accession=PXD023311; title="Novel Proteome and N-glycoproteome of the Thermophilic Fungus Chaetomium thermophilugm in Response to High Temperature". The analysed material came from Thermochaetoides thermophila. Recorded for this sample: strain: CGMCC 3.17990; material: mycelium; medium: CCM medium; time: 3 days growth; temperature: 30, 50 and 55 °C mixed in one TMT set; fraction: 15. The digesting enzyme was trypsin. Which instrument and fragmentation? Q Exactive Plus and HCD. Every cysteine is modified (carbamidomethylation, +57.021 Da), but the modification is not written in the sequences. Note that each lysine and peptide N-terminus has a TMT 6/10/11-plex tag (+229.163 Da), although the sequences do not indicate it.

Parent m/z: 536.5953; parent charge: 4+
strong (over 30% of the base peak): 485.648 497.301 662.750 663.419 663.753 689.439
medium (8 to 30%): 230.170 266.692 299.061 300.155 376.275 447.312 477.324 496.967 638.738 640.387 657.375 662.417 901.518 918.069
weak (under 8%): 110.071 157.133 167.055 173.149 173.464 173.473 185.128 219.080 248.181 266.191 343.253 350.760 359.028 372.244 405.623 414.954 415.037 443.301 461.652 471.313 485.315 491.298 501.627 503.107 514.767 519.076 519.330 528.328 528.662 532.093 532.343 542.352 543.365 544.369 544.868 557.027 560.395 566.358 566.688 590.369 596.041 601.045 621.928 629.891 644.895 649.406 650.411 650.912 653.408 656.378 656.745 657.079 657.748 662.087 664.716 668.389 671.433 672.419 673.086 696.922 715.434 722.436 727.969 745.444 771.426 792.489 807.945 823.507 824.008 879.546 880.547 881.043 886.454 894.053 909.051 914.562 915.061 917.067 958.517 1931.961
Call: IKGQKPDELAK [0.99]
Formula: C86[13C]16H175N19[15N]4O25
Monoisotopic mass: 2142.3548 Da
Mass error: -1.2 ppm
Explained intensity: 25%
Bond coverage: 8 of 10
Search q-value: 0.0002
From protein: arginine--tRNA ligase (CTHT_0039930, G0S8Q1)
Measured neutral mass: 2142.352 Da
Annotation: 230.17 cleaved tag, 343.25 b1, 350.76 b2(2+), 376.28 y1, 414.95 b5(3+), 443.30 b4(2+), 447.31 y2, 485.65 b7(3+), 528.66 b8(3+), 532.09 p-18(4+), 532.34 p-17(4+), 543.37 y3-17, 560.40 y3, 566.36 b9(3+), 566.69 b9(3+)+i, 601.05 y10(3+), 621.93 b5(2+), 629.89 y7(2+), 671.43 y4-18, 672.42 y4-17, 689.44 y4, 722.44 y9(2+), 727.97 b7(2+), 792.49 b8(2+), 901.52 y6